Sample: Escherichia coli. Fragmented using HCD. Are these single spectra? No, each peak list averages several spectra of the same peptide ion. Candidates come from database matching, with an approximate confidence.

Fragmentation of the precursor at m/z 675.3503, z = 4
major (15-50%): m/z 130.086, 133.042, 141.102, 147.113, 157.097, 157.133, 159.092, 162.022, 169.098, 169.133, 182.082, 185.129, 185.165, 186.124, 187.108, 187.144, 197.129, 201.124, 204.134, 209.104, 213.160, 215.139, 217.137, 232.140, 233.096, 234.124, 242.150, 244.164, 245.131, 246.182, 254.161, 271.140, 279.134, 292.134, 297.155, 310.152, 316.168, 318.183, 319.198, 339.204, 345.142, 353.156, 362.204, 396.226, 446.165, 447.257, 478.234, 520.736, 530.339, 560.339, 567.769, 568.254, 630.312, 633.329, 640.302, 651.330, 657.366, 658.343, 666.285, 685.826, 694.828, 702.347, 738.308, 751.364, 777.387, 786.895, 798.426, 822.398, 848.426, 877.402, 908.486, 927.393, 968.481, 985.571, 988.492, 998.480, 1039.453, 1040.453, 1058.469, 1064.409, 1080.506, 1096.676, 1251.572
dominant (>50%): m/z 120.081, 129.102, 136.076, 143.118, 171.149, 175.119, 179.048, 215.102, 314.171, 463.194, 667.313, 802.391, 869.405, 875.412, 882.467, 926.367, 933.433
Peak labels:
  147.11 y1+ +K
  204.13 y2+ +G
  447.26 y5+ +GSV
  560.34 y6+ +I
  985.57 y11+
  798.43 y17++
  882.47 y19++ +PA
  209.10 b2+ +AH
  310.15 b3+ +T
  777.39 b8+
  848.43 b9+ +A
  129.10 y1-H2O+
  130.09 y1-NH3+
  186.12 y2-H2O+
  187.11 y2-NH3+
Possible peptides:
  AHTPLAEGASPASGTDHLGPTAVIGSVGK	probable, 90%
Intensity explained: 17%
Source protein: Probable dehydratase YbiW (ybiW, P75793)
Stretches of unproven order: A1-H2, P4-G8, P11-A12, S13-L18, G19-V23, G25-V27